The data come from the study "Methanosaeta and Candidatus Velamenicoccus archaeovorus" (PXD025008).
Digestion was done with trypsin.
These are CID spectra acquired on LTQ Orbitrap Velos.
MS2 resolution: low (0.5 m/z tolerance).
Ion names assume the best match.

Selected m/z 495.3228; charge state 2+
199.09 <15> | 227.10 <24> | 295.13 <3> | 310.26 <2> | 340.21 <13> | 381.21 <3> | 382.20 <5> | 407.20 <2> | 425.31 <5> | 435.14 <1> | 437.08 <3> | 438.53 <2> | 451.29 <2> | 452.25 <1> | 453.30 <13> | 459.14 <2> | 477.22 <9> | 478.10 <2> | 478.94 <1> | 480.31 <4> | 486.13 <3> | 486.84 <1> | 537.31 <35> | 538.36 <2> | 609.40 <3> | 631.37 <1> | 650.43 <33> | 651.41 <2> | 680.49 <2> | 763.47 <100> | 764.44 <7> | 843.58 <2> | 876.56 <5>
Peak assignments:
y3	381.21
y4	480.31
y5	537.31
y6	650.43
y7	763.47
y7^2+	382.20
y8	876.56
b2	227.10
b3	340.21
b4	453.30
b6	609.40
b7	680.49
b8	843.58
a2	199.09
a4	425.31
y5 isotope	538.36
y6 isotope	651.41
y7 isotope	764.44
Proposed sequence: ILILGVAYK, almost certain
Mods: none
Chemical formula: C49H84N10O11
Calculated monoisotopic mass: 988.6321 Da
Share of listed intensity explained: 88%
Bond coverage: 8 of 8
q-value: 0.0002
Residues the ladder does not order: none